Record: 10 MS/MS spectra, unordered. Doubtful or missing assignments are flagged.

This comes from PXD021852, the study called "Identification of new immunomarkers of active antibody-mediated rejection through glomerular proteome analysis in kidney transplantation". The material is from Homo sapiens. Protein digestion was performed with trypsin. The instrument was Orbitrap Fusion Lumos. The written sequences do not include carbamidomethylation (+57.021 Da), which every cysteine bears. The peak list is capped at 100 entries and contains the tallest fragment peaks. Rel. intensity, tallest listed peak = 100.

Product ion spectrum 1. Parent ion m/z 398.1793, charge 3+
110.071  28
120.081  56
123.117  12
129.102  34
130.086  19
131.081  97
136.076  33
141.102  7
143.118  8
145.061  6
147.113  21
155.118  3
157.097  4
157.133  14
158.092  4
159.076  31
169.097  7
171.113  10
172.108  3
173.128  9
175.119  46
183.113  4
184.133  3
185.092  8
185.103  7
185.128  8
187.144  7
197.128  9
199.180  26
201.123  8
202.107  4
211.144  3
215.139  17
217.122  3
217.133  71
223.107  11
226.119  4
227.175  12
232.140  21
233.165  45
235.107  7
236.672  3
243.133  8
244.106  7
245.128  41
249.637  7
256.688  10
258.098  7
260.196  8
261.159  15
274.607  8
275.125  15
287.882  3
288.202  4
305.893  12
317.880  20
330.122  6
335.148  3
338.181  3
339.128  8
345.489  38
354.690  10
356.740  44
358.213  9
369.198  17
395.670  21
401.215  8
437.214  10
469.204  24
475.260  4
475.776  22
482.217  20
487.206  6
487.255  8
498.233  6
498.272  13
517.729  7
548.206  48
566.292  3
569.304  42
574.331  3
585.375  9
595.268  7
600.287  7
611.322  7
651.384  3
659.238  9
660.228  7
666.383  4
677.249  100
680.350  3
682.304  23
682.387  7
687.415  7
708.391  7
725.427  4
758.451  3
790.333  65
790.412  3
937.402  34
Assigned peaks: 175.119 [y1+], 790.333 [y6+], 395.670 [y6++], 937.402 [y7+], 469.204 [y7++], 517.729 [y8++], 345.489 [y8+++], 159.076 [b2+], 158.092 [y1-NH3+], 131.081 [a2+], 120.081 [immonium F]
Interpretation: ASPFEEDQNR (75%)

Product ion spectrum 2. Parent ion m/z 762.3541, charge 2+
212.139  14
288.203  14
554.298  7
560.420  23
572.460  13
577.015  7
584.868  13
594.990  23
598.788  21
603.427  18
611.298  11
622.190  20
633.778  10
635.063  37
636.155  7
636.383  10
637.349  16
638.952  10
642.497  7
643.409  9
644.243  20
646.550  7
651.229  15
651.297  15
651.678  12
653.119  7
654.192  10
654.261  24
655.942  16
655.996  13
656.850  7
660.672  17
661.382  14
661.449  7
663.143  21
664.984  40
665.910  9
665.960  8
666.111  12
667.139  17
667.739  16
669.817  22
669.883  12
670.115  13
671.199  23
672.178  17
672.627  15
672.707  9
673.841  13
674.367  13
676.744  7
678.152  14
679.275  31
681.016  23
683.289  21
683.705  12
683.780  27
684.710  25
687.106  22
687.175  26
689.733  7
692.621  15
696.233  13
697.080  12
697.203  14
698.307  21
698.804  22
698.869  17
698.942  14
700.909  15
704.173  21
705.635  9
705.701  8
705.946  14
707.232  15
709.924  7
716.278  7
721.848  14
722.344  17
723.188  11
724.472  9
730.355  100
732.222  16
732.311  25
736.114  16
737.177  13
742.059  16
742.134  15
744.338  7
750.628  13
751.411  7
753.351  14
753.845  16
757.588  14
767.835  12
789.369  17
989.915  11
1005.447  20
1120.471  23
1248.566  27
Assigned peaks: 288.203 [y2+], 789.369 [y6+], 1005.447 [y8+], 1120.471 [y9+], 1248.566 [y10+], 698.307 [y11++], 212.139 [b2-CH4SO+], 730.355 [prec-CH4SO++], 753.351 [prec-H2O++], 753.845 [prec-NH3++], 698.804 [y11++ isotope]
Interpretation: KM[Oxidation]KDTDNEEEIR (90%)

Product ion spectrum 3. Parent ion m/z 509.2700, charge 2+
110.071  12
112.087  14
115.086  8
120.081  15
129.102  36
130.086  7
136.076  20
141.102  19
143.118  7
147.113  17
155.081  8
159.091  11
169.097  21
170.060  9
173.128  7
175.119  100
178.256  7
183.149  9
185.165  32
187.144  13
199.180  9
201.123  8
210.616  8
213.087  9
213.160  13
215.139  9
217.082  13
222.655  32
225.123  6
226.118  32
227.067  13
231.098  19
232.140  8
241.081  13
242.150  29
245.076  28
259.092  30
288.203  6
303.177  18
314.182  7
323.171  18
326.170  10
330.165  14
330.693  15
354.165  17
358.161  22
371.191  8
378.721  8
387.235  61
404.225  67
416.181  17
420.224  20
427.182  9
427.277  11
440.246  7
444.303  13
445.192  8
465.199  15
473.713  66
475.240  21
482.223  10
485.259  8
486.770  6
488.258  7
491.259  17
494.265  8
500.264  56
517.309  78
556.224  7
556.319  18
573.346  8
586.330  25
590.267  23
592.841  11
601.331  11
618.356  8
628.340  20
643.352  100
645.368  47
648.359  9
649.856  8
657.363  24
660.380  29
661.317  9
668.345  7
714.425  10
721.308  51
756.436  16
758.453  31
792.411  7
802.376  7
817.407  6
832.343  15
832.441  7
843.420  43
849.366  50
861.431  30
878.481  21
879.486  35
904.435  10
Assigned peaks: 175.119 [y1+], 288.203 [y2+], 444.303 [y3+], 573.346 [y4+], 817.407 [y6+], 201.123 [b2+], 330.165 [b3+], 445.192 [b4+], 843.420 [b7+], 427.277 [y3-NH3+], 556.319 [y4-NH3+], 427.182 [b4-H2O+], 556.224 [b5-H2O+], 173.128 [a2+], 500.264 [prec-H2O++], 112.087 [immonium R-NH3]
Interpretation: ISEDERLR (99%)

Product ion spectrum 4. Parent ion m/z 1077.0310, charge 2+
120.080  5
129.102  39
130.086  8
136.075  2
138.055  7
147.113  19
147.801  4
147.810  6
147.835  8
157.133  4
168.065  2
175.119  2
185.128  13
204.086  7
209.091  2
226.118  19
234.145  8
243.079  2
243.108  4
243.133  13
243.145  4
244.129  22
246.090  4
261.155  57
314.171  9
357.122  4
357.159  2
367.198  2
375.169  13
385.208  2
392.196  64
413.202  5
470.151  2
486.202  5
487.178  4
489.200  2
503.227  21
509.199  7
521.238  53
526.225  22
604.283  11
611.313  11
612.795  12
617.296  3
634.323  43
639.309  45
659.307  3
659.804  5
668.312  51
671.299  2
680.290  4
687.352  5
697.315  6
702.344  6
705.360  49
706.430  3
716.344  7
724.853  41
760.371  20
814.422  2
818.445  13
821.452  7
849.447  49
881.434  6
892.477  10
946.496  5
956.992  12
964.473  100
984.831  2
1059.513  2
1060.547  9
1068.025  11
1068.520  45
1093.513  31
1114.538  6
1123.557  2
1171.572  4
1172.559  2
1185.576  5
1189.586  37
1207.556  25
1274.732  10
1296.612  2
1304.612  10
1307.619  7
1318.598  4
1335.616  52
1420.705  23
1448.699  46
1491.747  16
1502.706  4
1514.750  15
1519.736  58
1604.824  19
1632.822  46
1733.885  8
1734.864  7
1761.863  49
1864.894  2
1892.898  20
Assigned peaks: 147.113 [y1+], 261.155 [y2+], 392.196 [y3+], 521.238 [y4+], 634.323 [y5+], 705.360 [y6+], 818.445 [y7+], 946.496 [y8+], 1060.547 [y9+], 1189.586 [y10+], 1304.612 [y11+], 1514.750 [y13+], 814.422 [y14++], 892.477 [y15++], 956.992 [y16++], 526.225 [b4+], 639.309 [b5+], 849.447 [b7+], 964.473 [b8+], 1093.513 [b9+], 1207.556 [b10+], 604.283 [b10++], 1335.616 [b11+], 668.312 [b11++], 1448.699 [b12+], 724.853 [b12++], 1519.736 [b13+], 760.371 [b13++], 1632.822 [b14+], 1761.863 [b15+], 881.434 [b15++], 1892.898 [b16+], 129.102 [y1-H2O+], 130.086 [y1-NH3+], 243.145 [y2-H2O+], 244.129 [y2-NH3+], 375.169 [y3-NH3+], 503.227 [y4-H2O+], 617.296 [y5-NH3+], 687.352 [y6-H2O+], 1171.572 [y10-H2O+], 1172.559 [y10-NH3+], 509.199 [b4-NH3+], 1318.598 [b11-NH3+], 659.307 [b11-H2O++], 659.804 [b11-NH3++], 716.344 [b12-NH3++], 1502.706 [b13-NH3+], 611.313 [a5+], 821.452 [a7+], 1307.619 [a11+], 1420.705 [a12+], 1491.747 [a13+], 1604.824 [a14+], 1068.025 [prec-H2O++], 1068.520 [prec-NH3++], 157.133 [LA-CO internal], 185.128 [LA internal], 243.108 [NQ internal], 243.133 [LE internal], 246.090 [MN internal], 314.171 [ALE internal], 487.178 [DENQ internal], 697.315 [PIDENQ internal]
Interpretation: [Gln->pyro-Glu]-QEERLPIDENQLALEMNK (99%)

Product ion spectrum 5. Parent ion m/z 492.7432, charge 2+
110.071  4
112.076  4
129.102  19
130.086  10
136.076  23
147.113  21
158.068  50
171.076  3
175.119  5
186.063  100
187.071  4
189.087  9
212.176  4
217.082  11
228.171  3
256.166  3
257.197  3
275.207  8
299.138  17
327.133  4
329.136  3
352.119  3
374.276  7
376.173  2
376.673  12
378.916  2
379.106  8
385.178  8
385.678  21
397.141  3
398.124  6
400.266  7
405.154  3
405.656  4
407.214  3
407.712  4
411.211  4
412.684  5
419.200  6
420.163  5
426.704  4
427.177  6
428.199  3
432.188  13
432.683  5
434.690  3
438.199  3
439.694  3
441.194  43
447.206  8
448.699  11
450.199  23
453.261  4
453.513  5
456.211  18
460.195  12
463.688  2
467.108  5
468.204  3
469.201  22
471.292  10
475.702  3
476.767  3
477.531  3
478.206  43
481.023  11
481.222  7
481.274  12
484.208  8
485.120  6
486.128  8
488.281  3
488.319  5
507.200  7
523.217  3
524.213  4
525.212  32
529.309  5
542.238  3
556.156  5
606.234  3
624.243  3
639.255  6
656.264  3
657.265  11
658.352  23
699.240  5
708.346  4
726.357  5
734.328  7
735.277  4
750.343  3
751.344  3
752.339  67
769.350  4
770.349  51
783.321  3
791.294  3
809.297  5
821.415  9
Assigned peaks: 147.113 [y1+], 400.266 [y3+], 529.309 [y4+], 658.352 [y5+], 821.415 [y6+], 411.211 [y6++], 327.133 [b2+], 129.102 [y1-H2O+], 130.086 [y1-NH3+], 299.138 [a2+], 136.076 [immonium Y]
Interpretation: YYEEPRK (90%)

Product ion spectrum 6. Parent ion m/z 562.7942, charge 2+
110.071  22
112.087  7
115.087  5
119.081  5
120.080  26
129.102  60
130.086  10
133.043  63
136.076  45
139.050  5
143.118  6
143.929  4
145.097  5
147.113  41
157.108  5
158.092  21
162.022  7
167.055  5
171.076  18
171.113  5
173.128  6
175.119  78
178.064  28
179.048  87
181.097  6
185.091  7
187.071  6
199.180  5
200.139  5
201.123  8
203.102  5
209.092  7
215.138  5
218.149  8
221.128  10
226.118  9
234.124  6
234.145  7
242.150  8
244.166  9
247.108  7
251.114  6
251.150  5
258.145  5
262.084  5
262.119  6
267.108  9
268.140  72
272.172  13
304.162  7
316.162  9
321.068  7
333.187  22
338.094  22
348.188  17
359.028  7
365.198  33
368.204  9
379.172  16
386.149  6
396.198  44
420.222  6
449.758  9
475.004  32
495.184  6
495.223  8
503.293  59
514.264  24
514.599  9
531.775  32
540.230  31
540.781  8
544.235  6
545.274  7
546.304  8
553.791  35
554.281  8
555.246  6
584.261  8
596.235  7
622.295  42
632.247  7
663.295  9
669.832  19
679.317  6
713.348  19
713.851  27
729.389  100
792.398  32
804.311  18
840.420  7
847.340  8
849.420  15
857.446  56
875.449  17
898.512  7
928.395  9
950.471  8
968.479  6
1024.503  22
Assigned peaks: 175.119 [y1+], 333.187 [y3+], 503.293 [y5+], 729.389 [y7+], 365.198 [y7++], 857.446 [y8+], 268.140 [b2+], 396.198 [b3+], 622.295 [b5+], 679.317 [b6+], 792.398 [b7+], 849.420 [b8+], 950.471 [b9+], 157.108 [y1-H2O+], 158.092 [y1-NH3+], 316.162 [y3-NH3+], 840.420 [y8-NH3+], 420.222 [y8-H2O++], 251.114 [b2-NH3+], 379.172 [b3-NH3+], 368.204 [a3+], 553.791 [prec-H2O++], 554.281 [prec-NH3++], 112.087 [immonium R-NH3]
Interpretation: [Gln->pyro-Glu]-QRQPEGLGTR (99%)

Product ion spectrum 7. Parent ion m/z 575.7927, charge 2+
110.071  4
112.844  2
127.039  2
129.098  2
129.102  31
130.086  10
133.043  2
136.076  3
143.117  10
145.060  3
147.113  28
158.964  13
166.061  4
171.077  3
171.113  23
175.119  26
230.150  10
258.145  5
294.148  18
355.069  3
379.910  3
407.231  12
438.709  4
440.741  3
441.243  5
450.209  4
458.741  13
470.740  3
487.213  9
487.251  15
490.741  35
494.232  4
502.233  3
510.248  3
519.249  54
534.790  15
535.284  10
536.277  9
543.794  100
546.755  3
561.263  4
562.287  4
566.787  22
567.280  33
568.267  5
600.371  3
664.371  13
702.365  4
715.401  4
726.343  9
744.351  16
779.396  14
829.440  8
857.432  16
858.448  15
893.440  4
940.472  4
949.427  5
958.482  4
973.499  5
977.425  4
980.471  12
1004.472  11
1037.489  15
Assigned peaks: 147.113 [y1+], 294.148 [y2+], 407.231 [y3+], 536.277 [y4+], 664.371 [y5+], 779.396 [y6+], 893.440 [y7+], 980.471 [y8+], 490.741 [y8++], 1037.489 [y9+], 519.249 [y9++], 171.113 [b2+], 258.145 [b3+], 487.213 [b5+], 744.351 [b7+], 857.432 [b8+], 1004.472 [b9+], 129.102 [y1-H2O+], 130.086 [y1-NH3+], 600.371 [y5-CH4SO+], 715.401 [y6-CH4SO+], 438.709 [y7-NH3++], 458.741 [y8-CH4SO++], 973.499 [y9-CH4SO+], 487.251 [y9-CH4SO++], 510.248 [y9-H2O++], 726.343 [b7-H2O+], 940.472 [b9-CH4SO+], 143.117 [a2+], 230.150 [a3+], 829.440 [a8+], 543.794 [prec-CH4SO++], 566.787 [prec-H2O++], 567.280 [prec-NH3++], 145.060 [GS internal]
Interpretation: LGSNDKEIM[Oxidation]K (99%)

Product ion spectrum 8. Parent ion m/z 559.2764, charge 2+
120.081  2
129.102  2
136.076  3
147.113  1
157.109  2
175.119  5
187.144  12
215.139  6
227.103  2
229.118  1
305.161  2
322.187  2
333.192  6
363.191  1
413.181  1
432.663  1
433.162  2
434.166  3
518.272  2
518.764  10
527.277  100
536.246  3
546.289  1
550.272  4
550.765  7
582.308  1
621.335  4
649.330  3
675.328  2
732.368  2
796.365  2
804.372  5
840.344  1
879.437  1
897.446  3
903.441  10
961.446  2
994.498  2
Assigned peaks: 175.119 [y1+], 322.187 [y2+], 582.308 [y4+], 961.446 [y7+], 536.246 [b4+], 649.330 [b5+], 796.365 [b6+], 157.109 [y1-H2O+], 305.161 [y2-NH3+], 897.446 [y7-CH4SO+], 732.368 [b6-CH4SO+], 879.437 [b7-CH4SO+], 621.335 [a5+], 527.277 [prec-CH4SO++], 550.272 [prec-H2O++], 550.765 [prec-NH3++], 120.081 [immonium F], 136.076 [immonium Y]
Interpretation: RSYEIM[Oxidation]FR (99%)

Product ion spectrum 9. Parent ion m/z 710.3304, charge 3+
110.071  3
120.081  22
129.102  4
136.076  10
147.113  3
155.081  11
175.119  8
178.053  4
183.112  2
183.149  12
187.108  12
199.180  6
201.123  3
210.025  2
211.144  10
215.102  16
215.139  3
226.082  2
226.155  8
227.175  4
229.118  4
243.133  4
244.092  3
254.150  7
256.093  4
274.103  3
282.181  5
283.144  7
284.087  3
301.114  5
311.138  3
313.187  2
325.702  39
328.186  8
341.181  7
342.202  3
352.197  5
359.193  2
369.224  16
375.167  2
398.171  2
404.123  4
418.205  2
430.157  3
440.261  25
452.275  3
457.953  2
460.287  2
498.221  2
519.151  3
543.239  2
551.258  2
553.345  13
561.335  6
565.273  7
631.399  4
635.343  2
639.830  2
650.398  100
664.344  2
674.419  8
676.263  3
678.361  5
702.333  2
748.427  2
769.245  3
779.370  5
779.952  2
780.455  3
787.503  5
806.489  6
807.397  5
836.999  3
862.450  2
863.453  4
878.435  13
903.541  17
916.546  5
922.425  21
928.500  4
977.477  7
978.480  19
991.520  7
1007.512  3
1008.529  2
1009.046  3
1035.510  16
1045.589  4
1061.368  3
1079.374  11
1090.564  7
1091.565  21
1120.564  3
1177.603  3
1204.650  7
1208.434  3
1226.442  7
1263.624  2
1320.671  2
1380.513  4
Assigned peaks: 175.119 [y1+], 369.224 [y3+], 440.261 [y4+], 553.345 [y5+], 650.398 [y6+], 325.702 [y6++], 806.489 [y8+], 903.541 [y9+], 452.275 [y9++], 311.138 [b2+], 398.171 [b3+], 676.263 [b5+], 1079.374 [b9+], 1226.442 [b10+], 1380.513 [b12+], 352.197 [y3-NH3+], 1061.368 [b9-H2O+], 1208.434 [b10-H2O+], 283.144 [a2+], 155.081 [PG internal], 183.149 [PL-CO internal], 211.144 [PL internal], 244.092 [GAD internal], 254.150 [PGV internal], 282.181 [PLA internal], 404.123 [DCGA internal], 120.081 [immonium F], 136.076 [immonium Y]
Interpretation: YFSYDCGADFPGVPLAPPR (99%)

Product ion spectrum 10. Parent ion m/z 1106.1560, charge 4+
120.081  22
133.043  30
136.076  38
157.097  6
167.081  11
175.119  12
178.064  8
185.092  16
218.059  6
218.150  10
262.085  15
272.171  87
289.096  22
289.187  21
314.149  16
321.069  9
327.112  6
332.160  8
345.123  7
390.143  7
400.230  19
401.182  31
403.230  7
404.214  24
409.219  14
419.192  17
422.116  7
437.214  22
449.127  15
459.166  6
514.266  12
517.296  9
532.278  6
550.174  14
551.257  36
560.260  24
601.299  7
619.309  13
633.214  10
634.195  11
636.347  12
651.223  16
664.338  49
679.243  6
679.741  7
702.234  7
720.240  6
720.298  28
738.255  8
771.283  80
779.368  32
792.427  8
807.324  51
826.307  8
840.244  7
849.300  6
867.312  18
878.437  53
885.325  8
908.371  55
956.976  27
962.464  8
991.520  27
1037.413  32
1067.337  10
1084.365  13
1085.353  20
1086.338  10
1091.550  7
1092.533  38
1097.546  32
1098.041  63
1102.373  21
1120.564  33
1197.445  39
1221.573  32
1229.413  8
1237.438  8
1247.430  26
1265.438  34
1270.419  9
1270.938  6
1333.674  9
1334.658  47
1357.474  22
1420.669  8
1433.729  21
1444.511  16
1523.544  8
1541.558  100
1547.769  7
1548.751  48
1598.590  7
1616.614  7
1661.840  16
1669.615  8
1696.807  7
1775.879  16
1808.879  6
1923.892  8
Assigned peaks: 175.119 [y1+], 272.171 [y2+], 400.230 [y3+], 560.260 [y4+], 720.298 [y5+], 807.324 [y6+], 908.371 [y7+], 1037.413 [y8+], 1197.445 [y9+], 1357.474 [y10+], 679.243 [y10++], 1444.511 [y11+], 1541.558 [y12+], 771.283 [y12++], 1669.615 [y13+], 262.085 [b2+], 422.116 [b3+], 550.174 [b4+], 651.223 [b5+], 738.255 [b6+], 885.325 [b7+], 1102.373 [b9+], 1265.438 [b10+], 1523.544 [y12-H2O+], 826.307 [y13-H2O++], 633.214 [b5-H2O+], 634.195 [b5-NH3+], 720.240 [b6-H2O+], 867.312 [b7-H2O+], 1084.365 [b9-H2O+], 1085.353 [b9-NH3+], 1247.430 [b10-H2O+], 1237.438 [a10+], 157.097 [PS-CO internal], 167.081 [PS-H2O internal], 185.092 [PS internal], 218.059 [CG internal], 289.096 [CQ internal], 314.149 [PSF-H2O internal], 321.069 [CC internal], 327.112 [PSC-H2O internal], 332.160 [PSF internal], 345.123 [PSC internal], 390.143 [CQT internal], 419.192 [PSFS internal], 449.127 [CCQ internal], 532.278 [PSFSI internal], 619.309 [PSFSIS internal], 120.081 [immonium F], 133.043 [immonium C(cam)], 136.076 [immonium Y], 679.741 [y10++ isotope]
Interpretation: TCCQTSFCGYPSFSISGTCGSSCCQPSCCETSCCQPR (99%)